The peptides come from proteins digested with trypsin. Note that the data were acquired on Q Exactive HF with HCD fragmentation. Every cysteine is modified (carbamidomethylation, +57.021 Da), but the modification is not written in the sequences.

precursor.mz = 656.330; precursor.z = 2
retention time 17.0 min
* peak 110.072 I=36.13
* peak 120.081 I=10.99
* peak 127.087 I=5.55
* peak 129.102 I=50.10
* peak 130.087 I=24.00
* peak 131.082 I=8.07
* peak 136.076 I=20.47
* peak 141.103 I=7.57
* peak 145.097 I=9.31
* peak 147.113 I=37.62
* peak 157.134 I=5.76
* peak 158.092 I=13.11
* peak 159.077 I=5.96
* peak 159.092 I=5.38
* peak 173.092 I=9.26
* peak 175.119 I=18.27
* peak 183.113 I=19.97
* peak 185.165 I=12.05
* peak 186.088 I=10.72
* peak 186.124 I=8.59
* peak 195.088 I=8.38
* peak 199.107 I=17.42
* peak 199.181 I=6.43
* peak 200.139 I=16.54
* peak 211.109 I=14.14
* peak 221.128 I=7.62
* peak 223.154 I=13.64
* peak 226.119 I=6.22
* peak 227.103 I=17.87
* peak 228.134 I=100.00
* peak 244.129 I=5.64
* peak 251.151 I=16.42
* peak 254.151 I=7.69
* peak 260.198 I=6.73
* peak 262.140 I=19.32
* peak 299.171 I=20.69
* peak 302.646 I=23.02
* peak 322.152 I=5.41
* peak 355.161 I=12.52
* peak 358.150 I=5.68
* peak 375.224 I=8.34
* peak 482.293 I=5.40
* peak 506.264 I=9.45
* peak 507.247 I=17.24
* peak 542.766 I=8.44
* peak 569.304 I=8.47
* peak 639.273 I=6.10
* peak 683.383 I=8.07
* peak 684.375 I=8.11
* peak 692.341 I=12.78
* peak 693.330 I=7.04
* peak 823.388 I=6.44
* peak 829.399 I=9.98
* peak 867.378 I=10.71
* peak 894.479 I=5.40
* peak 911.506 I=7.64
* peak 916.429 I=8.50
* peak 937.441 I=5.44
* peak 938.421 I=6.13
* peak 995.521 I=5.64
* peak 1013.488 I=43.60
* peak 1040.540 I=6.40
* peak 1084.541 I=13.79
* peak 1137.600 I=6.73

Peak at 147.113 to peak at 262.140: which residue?
Here the gap is 115.027, a match for aspartate (D) with its residue mass of 115.027.

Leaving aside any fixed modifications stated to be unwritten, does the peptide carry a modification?
No, there is none to report.

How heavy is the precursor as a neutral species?
It is 1310.645 Da, since (m/z − 1.00728) × 2 gives that value.

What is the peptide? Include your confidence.
LNAPSHWMLDK (secure)

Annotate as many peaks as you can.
[(147.11, "y1"), (262.14, "y2"), (375.22, "y3"), (506.26, "y4"), (692.34, "y5"), (829.40, "y6"), (916.43, "y7"), (1013.49, "y8"), (507.25, "y8^2"), (542.77, "y9^2"), (228.13, "b2"), (299.17, "b3"), (937.44, "b8"), (129.10, "y1-H2O"), (130.09, "y1-NH3"), (244.13, "y2-H2O"), (211.11, "b2-NH3"), (200.14, "a2"), (158.09, "int(NA-CO)"), (186.09, "int(NA)"), (322.15, "int(PSH)"), (639.27, "int(PSHWM)"), (110.07, "imm(H)"), (159.09, "imm(W)")]

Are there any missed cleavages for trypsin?
Missed sites: 0.

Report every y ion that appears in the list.
y1, y2, y3, y4, y5, y6, y7, y8 and y9.

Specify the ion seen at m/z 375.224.
The annotation at m/z 375.224 is y3, which stands for the last 3 residues (LDK), charge 1+.